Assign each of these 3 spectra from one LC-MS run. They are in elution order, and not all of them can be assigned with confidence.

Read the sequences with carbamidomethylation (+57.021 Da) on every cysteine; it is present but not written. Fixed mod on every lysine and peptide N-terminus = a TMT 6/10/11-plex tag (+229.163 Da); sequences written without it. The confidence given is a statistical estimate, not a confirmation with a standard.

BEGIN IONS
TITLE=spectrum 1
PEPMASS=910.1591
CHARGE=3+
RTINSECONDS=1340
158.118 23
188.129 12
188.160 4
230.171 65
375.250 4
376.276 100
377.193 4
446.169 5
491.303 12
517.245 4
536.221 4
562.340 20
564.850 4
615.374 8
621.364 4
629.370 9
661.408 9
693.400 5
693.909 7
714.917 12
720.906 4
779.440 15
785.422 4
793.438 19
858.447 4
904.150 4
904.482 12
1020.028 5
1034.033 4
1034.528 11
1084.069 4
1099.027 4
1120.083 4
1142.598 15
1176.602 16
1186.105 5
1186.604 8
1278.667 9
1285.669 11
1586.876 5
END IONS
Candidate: unassigned

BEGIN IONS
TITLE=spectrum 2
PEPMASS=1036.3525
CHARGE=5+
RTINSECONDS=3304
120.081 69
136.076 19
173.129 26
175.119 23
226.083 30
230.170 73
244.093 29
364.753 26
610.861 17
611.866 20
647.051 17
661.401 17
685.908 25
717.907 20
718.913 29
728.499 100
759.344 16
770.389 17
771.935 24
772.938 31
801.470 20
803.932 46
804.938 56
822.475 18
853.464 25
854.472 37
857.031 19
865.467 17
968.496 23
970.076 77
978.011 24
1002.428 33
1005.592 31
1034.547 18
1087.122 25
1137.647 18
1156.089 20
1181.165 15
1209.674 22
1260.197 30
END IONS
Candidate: no reliable match

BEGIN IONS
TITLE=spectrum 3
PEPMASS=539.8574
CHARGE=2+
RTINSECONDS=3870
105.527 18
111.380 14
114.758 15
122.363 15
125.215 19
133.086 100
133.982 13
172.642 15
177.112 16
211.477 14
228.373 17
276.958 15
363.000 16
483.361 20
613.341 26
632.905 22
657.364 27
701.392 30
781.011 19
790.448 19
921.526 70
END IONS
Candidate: none found

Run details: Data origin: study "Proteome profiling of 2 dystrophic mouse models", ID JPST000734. The biological source of the sample is Mus musculus. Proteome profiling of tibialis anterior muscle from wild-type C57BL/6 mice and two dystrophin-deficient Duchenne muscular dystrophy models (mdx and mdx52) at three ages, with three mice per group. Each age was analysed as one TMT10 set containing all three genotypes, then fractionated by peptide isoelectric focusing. Sample conditions: strain: C57BL/6 background; material: tibialis anterior muscle; health: mixed: healthy and Duchenne muscular dystrophy models; time: 16 weeks of age; multiplexed genotypes: wild type, mdx, mdx52 (3 mice each); fraction: IEF fraction 44. Protease: trypsin. Which instrument and fragmentation? Q Exactive and HCD.